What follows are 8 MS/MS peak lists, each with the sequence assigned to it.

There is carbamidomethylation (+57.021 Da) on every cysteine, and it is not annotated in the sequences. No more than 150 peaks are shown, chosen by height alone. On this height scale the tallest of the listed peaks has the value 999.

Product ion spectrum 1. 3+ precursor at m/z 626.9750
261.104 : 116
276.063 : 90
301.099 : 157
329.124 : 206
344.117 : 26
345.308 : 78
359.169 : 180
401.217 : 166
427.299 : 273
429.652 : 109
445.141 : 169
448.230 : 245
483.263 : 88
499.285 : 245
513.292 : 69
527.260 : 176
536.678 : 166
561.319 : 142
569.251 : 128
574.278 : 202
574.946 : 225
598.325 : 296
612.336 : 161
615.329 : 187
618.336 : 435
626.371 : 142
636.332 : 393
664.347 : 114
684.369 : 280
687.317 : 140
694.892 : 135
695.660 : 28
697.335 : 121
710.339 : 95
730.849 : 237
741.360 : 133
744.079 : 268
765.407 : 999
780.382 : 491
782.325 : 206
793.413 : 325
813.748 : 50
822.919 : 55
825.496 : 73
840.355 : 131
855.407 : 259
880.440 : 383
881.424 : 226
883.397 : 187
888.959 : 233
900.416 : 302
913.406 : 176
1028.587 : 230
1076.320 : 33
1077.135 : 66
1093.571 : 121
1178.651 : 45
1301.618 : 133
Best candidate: LGQEVVCNVDFGLICR (confidence 90%)
Mods: only the fixed ones
Backbone bonds with an ion: 6 of 15
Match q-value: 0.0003
From protein: Mucin-2 (Muc5b, E9Q5I3)
Species: Mus musculus
Peak assignments: 448.230 y3; 561.319 y4; 618.336 y5; 765.407 y6; 880.440 y7; 883.397 b8-NH3; 900.416 b8

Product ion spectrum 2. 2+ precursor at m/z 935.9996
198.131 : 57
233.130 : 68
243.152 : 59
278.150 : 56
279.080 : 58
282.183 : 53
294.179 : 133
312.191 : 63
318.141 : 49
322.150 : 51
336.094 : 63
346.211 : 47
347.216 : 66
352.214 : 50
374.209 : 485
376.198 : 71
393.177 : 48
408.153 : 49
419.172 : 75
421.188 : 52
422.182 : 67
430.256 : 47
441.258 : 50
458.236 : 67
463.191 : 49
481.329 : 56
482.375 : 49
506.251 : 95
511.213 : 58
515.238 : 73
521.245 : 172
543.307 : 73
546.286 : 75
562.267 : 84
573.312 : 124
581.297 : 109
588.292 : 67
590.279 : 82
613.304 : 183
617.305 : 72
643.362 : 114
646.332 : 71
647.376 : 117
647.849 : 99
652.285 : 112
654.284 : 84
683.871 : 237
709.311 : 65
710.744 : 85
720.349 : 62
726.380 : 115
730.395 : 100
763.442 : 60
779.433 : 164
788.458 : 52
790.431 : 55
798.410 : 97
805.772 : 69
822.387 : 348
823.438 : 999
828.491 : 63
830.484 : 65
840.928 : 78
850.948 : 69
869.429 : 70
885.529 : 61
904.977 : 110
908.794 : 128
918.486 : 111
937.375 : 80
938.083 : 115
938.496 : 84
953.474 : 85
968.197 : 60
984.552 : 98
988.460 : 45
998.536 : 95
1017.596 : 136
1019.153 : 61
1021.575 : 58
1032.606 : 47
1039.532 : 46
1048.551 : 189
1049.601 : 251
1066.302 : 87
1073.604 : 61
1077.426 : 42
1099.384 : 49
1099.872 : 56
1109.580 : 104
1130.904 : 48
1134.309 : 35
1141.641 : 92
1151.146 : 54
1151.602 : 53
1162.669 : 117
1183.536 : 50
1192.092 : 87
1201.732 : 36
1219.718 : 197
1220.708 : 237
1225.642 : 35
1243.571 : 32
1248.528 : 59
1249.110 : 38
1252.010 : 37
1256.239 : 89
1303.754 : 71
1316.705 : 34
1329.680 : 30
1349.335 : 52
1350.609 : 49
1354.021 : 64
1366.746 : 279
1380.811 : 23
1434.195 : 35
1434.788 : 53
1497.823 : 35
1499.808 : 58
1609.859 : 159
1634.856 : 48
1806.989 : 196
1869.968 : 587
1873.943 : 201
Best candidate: M(ox)LLMM(ox)GLLLPLTYAMK (confidence 85%); or M(ox)LLM(ox)MGLLLPLTYAMK (confidence 10%)
Mods: oxidation on M1 and oxidation on M5
Backbone bonds with an ion: 9 of 15
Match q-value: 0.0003
From protein: Cytochrome c1, heme protein, mitochondrial (Cyc1, Q9D0M3)
Species: Mus musculus
Peak assignments, assuming the first: 233.130 a2; 278.150 y2; 294.179 internal PLT-H2O; 312.191 internal PLT; 346.211 a3; 374.209 b3; 546.286 internal PLTYA; 613.304 y5; 652.285 b5; 683.871 y12 2+; 709.311 b6; 726.380 y6; 822.387 b7; 823.438 y7; 984.552 b9-CH4SO; 1048.551 b9; 1049.601 y9; 1162.669 y10; 1219.718 y11; 1366.746 y12

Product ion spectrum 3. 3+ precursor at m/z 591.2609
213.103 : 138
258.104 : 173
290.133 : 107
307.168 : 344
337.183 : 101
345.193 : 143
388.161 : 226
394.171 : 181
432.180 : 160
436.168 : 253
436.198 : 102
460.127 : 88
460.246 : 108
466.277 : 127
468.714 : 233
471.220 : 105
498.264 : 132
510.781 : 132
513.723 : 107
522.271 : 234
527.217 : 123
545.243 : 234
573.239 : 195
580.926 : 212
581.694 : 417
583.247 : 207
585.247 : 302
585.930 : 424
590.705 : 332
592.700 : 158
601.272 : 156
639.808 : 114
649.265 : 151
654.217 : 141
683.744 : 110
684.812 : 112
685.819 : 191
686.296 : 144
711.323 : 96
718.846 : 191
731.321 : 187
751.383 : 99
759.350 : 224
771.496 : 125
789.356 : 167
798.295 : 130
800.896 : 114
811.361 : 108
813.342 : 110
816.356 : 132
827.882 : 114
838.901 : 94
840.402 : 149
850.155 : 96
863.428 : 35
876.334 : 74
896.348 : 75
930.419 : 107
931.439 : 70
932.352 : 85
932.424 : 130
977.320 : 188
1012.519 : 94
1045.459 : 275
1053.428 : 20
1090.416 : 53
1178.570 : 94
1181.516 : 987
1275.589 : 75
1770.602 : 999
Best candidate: EQFWHNTCFKCSK (confidence 99%)
Mods: only the fixed ones
Backbone bonds with an ion: 6 of 12
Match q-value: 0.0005
From protein: Four and a half LIM domains 4 (Fhl4, Q8CDC8)
Species: Mus musculus
Peak assignments: 258.104 b2; 394.171 y3; 436.198 internal CFK; 513.723 y8-H2O 2+; 522.271 y4; 573.239 b4-H2O; 585.247 p-H2O 3+; 811.361 y6-H2O; 813.342 b12 2+; 930.419 y7; 1181.516 y9

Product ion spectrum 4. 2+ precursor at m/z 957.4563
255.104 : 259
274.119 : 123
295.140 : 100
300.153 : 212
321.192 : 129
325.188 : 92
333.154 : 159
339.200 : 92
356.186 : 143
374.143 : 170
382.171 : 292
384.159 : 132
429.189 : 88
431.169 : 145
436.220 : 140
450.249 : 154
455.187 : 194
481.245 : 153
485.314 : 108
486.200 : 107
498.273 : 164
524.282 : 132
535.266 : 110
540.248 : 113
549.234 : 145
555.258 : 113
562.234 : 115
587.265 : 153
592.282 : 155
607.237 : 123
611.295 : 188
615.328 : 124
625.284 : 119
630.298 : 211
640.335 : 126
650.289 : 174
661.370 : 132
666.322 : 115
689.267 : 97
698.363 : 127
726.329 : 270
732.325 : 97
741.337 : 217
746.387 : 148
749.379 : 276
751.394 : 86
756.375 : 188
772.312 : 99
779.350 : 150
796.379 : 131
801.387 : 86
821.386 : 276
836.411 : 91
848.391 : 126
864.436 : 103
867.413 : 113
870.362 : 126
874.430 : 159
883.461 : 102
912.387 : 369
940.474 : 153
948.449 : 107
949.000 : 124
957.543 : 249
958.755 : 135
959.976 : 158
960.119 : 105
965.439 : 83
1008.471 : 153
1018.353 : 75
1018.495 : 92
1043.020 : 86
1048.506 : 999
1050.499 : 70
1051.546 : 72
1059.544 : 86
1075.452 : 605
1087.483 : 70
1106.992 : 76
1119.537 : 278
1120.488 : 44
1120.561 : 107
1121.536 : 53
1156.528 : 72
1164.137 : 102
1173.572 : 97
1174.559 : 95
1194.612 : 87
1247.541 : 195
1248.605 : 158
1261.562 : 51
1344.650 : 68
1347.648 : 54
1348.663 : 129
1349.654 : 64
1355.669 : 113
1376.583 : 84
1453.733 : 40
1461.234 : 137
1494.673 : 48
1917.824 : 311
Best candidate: GQSFFVEAPDSPATAAYR (confidence 90%)
Mods: none
Backbone bonds with an ion: 7 of 17
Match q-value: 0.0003
From protein: Cytosolic Fe-S cluster assembly factor NUBP1 (Nubp1, Q9R060)
Species: Mus musculus
Peak assignments: 255.104 b3-H2O; 549.234 b5-H2O; 666.322 b6; 749.379 y7; 821.386 y15 2+; 836.411 y8; 848.391 b8-H2O; 948.449 p-H2O 2+; 1048.506 y10; 1119.537 y11; 1248.605 y12; 1347.648 y13

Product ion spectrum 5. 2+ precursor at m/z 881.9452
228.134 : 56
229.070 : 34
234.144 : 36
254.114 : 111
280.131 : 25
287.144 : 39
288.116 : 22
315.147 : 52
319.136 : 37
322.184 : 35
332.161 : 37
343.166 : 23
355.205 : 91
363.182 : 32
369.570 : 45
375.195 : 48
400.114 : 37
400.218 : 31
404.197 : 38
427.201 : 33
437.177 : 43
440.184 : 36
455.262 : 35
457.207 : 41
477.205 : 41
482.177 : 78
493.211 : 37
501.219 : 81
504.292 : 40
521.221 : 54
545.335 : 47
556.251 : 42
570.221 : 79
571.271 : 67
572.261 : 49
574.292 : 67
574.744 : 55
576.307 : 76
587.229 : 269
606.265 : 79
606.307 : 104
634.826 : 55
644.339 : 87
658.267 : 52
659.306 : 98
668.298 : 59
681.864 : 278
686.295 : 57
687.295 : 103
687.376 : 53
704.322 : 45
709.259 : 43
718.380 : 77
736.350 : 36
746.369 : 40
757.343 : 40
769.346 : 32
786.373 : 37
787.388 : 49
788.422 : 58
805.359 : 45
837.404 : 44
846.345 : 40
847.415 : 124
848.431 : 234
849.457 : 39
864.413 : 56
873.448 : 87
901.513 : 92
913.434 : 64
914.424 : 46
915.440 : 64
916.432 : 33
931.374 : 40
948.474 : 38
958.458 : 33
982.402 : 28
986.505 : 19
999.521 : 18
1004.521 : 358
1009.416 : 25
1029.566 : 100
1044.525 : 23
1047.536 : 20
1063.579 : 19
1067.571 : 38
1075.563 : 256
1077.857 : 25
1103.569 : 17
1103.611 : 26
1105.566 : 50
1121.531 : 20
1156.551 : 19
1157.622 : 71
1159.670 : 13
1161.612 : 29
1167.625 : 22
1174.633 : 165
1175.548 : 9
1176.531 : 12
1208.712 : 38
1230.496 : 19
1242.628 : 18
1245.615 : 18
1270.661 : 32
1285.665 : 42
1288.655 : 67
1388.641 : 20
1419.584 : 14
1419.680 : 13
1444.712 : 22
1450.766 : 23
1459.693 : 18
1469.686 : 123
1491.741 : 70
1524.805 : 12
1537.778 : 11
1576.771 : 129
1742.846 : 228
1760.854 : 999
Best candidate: QWYQQQLTLAQEAR (confidence 90%)
Mods: none
Backbone bonds with an ion: 8 of 13
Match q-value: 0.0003
From protein: Golgin subfamily A member 3 (Golga3, P55937)
Species: Mus musculus
Peak assignments: 315.147 b2; 375.195 y3; 574.292 y5; 606.265 b4; 634.826 y11-NH3 2+; 687.376 y6; 788.422 y7; 901.513 y8; 1029.566 y9; 1157.622 y10; 1242.628 b10-H2O

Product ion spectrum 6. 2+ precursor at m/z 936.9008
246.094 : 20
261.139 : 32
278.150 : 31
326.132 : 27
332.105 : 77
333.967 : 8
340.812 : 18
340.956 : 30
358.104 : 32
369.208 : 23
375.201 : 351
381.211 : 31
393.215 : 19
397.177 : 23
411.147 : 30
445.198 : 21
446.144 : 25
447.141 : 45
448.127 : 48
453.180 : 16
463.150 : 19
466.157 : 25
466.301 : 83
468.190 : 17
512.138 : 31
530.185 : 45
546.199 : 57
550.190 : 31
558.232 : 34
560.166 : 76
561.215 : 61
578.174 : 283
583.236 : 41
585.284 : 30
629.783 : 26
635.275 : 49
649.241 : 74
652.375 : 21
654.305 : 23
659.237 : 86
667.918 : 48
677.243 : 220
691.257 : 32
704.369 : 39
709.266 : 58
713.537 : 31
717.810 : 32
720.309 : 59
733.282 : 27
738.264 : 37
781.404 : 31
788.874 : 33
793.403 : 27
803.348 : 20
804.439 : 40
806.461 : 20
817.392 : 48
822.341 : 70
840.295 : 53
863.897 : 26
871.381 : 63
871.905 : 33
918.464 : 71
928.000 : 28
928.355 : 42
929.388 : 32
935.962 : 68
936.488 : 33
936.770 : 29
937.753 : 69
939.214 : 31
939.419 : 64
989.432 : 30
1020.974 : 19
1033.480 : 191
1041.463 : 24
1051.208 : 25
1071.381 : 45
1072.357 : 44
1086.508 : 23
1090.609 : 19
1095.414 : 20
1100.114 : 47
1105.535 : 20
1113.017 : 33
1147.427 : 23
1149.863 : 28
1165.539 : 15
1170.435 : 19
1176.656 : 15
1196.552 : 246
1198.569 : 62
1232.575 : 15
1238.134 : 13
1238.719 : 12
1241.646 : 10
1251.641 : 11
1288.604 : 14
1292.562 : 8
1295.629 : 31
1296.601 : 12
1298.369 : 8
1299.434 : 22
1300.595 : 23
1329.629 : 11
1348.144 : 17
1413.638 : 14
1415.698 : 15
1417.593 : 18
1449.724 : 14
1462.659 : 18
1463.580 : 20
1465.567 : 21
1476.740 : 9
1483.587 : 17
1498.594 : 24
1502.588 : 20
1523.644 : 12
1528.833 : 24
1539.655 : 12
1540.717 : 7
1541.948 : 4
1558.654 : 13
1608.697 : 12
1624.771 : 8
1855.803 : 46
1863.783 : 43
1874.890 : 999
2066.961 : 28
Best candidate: MDSEDVYDDVETVPMK (confidence 99%)
Mods: none
Backbone bonds with an ion: 9 of 15
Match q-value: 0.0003
From protein: Prominin-1 (Prom1, O54990)
Species: Mus musculus
Peak assignments: 278.150 y2; 375.201 y3; 463.150 b4; 560.166 b5-H2O; 578.174 b5; 659.237 b6-H2O; 677.243 b6; 704.369 y6; 840.295 b7; 871.381 y15 2+; 918.464 y8; 1033.480 y9; 1196.552 y10; 1295.629 y11; 1498.594 b13; 1608.697 y14-H2O

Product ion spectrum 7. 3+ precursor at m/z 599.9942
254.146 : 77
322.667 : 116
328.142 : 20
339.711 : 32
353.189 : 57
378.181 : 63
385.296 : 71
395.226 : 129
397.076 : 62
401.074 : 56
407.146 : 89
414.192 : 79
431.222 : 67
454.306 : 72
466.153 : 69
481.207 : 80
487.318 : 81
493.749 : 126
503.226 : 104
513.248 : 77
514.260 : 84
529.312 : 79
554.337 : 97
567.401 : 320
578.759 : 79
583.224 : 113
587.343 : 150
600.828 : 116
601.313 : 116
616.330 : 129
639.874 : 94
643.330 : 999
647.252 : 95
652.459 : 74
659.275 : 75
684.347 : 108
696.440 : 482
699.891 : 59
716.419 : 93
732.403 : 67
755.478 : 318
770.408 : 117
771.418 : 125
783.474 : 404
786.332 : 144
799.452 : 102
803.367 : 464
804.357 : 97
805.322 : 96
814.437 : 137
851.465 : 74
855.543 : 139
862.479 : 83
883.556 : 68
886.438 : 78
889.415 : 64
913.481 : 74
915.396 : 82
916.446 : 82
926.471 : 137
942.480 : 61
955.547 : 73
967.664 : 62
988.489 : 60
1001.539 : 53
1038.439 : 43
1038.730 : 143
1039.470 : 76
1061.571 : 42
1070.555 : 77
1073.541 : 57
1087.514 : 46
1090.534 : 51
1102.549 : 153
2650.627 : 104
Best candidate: RVVVIESVLCPSHFR (confidence 99%)
Mods: only the fixed ones
Backbone bonds with an ion: 6 of 14
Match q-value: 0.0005
From protein: Actin-related protein 10 (Actr10, Q9QZB7)
Species: Mus musculus
Peak assignments: 567.401 b5; 643.330 y5; 696.440 b6; 755.478 a7; 783.474 b7; 786.332 y6-NH3; 803.367 y6; 916.446 y7; 1102.549 y9

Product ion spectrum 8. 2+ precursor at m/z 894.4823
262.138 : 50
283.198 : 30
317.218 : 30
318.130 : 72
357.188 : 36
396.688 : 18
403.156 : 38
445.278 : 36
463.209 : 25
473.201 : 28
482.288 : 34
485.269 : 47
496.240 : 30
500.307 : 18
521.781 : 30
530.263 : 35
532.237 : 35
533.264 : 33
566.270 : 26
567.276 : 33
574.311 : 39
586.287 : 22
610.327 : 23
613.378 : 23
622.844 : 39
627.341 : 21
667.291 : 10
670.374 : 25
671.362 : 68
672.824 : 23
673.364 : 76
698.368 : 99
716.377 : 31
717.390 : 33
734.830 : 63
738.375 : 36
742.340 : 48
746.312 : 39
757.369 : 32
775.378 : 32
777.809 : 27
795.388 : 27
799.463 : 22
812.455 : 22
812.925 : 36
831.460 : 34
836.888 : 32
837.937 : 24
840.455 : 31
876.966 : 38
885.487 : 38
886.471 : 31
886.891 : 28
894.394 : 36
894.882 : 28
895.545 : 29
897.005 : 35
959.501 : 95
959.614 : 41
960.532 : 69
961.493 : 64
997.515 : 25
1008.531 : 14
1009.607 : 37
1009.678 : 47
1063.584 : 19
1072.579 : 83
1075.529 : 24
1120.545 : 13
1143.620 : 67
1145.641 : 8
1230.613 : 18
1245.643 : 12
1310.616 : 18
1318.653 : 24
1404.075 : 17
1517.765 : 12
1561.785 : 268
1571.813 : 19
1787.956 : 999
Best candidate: LISETTAICKPEQVAK (confidence 99%)
Mods: only the fixed ones
Backbone bonds with an ion: 12 of 15
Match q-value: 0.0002
From protein: 3-ketodihydrosphingosine reductase (Kdsr, Q6GV12)
Species: Mus musculus
Peak assignments: 317.218 y3; 318.130 internal SET; 445.278 y4; 574.311 y5; 622.844 y11 2+; 627.341 b6-H2O; 671.362 y6; 673.364 y12 2+; 698.368 b7-H2O; 716.377 b7; 799.463 y7; 812.925 b15-NH3 2+; 837.937 y15 2+; 885.487 p-H2O 2+; 959.501 y8; 1072.579 y9; 1143.620 y10; 1561.785 y14; 1787.956 p

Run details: Material from Mus musculus was analysed. enzyme=trypsin. Mass spectrometer: timsTOF Pro. These are deconvoluted peaks, so an ion of higher charge, the precursor included, can appear at its 1+ m/z.